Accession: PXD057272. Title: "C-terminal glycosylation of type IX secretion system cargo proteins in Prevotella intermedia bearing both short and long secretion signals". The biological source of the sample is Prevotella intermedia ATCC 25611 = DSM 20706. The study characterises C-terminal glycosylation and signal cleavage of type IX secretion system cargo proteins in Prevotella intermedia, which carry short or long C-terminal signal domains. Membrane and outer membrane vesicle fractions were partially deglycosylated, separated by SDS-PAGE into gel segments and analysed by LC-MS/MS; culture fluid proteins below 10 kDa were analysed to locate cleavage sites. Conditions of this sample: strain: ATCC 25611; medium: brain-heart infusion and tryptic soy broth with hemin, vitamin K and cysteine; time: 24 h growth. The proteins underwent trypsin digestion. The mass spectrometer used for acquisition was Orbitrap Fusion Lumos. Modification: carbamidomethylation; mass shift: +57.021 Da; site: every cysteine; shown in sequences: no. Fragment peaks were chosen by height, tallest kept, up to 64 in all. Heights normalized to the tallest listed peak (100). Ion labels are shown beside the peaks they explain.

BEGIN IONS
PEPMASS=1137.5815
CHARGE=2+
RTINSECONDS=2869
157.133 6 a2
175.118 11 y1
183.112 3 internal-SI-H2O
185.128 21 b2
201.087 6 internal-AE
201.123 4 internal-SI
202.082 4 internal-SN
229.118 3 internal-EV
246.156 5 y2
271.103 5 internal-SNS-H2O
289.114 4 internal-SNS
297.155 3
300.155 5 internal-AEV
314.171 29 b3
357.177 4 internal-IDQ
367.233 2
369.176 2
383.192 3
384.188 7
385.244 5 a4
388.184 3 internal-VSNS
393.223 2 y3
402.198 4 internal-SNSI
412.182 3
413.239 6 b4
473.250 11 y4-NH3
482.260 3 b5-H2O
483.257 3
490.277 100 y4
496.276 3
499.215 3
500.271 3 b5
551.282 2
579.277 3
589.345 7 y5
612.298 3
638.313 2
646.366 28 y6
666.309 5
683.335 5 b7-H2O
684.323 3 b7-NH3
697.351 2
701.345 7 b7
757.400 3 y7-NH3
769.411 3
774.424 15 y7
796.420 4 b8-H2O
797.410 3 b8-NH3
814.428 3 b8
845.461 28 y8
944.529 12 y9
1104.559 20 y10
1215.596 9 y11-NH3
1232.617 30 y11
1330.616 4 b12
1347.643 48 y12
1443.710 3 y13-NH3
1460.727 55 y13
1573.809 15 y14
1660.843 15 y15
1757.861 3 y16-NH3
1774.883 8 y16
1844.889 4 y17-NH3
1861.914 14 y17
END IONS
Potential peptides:
1. LAEVSNSIIDQCVAQGVPFAR	0.99
Modified residues: only the fixed ones
Error: +0.5 ppm
Bond coverage: 19 of 20
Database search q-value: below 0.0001
Source protein: succinate dehydrogenase (sdhA, A0A0S3UKA6)
Position in protein: 118-138
Protein's organism: Prevotella intermedia
Measured neutral mass: 2273.148 Da
Order not shown by the fragments: L1-A2